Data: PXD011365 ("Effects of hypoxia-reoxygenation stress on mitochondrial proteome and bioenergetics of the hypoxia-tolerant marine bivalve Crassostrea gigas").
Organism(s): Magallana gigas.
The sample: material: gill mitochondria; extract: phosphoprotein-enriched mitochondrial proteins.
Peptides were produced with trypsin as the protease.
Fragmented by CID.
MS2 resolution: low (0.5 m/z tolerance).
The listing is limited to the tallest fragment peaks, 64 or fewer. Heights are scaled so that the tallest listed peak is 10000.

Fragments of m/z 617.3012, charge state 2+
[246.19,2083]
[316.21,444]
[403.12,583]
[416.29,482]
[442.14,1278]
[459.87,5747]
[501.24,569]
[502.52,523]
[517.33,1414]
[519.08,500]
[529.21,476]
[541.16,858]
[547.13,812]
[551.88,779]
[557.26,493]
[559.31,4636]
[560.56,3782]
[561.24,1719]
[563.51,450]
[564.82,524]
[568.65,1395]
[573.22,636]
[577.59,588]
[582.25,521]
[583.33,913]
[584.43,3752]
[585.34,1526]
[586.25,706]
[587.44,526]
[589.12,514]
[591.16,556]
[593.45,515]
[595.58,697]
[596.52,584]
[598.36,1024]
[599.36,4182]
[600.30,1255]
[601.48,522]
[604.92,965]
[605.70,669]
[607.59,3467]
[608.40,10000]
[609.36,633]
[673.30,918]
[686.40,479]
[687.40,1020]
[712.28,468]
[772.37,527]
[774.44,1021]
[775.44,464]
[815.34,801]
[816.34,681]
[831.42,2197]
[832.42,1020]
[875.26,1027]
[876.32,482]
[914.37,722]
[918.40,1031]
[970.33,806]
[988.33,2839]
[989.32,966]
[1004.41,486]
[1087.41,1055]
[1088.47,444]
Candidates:
1) (+42.01)-ASDSGSKPSEVK (0.99)
Chemical formula: C50H84N14O22
Share of listed intensity explained: 51%
Peak annotations: 246.19 y2; 316.21 b3; 403.12 b4; 416.29 y8(2+); 442.14 b5-18; 459.87 y9(2+); 517.33 y10(2+); 529.21 b6-18; 547.13 b6; 559.31 y5; 561.24 y11(2+); 608.40 prec-18(2+); 687.40 y6; 772.37 b8; 774.44 y7; 775.44 y7 M+1; 831.42 y8; 832.42 y8 M+1; 918.40 y9; 970.33 b10-18; 988.33 b10; 989.32 b10 M+1; 1087.41 b11; 1088.47 b11 M+1